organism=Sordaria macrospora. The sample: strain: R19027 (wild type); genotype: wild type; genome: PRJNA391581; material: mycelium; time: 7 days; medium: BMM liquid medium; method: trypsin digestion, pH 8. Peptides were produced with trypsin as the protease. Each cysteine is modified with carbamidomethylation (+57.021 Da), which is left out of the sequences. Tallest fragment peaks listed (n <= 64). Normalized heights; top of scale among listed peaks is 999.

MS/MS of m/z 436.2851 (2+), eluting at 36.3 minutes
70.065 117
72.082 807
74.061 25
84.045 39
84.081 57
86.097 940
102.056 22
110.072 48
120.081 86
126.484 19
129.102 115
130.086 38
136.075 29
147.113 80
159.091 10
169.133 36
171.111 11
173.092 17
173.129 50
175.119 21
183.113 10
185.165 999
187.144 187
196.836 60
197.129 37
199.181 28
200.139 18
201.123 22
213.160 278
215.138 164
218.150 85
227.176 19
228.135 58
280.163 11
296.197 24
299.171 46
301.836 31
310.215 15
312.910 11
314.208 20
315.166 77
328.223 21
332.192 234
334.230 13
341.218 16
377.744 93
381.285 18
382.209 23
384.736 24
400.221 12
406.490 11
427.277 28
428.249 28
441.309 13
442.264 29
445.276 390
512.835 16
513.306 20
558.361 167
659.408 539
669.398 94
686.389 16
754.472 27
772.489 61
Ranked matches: {"VLTIINAK": 0.99}
Molecular formula: C40H74N10O11 | Calculated mass: 870.5539 Da | Intensity explained: 86% | Bonds covered: 7 of 7 | Source protein: 60S ribosomal protein L35 (SMACR_04365, A0A8S9A0P2) | Organism: Sordaria macrospora | Measured neutral mass: 870.556 Da
Ion assignments:
y1+	147.113
y2+	218.150
y3+	332.192
y4+	445.276
y5+	558.361
y6+	659.408
y7+	772.489
b2+	213.160
b3+	314.208
y1-H2O+	129.102
y1-NH3+	130.086
y2-H2O+	200.139
y2-NH3+	201.123
y3-NH3+	315.166
y4-NH3+	428.249
y7-H2O++	377.744
b3-H2O+	296.197
a2+	185.165
precursor-H2O++	427.277
internal LT-CO	187.144
internal LT-H2O	197.129
internal II-CO	199.181
internal LT	215.138
internal II	227.176
internal IN	228.135
internal INA	299.171
internal LTI-H2O	310.215
internal LTI	328.223
internal IIN	341.218
internal LTII	441.309
internal TIIN	442.264
immonium V	72.082
immonium T	74.061
immonium K-NH3	84.081
immonium L/I	86.097